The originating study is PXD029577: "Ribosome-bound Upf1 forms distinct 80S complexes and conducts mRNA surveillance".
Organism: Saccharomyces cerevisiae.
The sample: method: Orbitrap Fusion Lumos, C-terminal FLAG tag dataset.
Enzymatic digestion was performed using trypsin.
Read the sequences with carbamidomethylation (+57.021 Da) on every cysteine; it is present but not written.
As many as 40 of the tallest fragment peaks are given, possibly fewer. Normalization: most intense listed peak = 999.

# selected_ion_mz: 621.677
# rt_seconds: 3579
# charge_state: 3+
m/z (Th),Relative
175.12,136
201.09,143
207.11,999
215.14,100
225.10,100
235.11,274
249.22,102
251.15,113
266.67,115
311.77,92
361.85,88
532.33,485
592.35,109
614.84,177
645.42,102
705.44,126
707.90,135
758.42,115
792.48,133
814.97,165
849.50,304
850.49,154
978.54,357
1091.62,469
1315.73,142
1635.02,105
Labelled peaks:
mz,ion
175.12,y1
207.11,a2
215.14,internal-LT
225.10,internal-SH
235.11,b2
251.15,internal-HL
266.67,y4^2
532.33,y4
614.84,y10^2
645.42,y5
707.90,y12^2
758.42,y13^2
792.48,y6
814.97,y14^2
849.50,y7
978.54,y8
1091.62,y9
1315.73,y11
Best match: SFLTVSHLEGFIPFLR
Probability: 0.99
Modified residues: none; Molecular formula: C90H135N21O22; Backbone bonds with an ion: 12 of 15; Taxon: Saccharomyces cerevisiae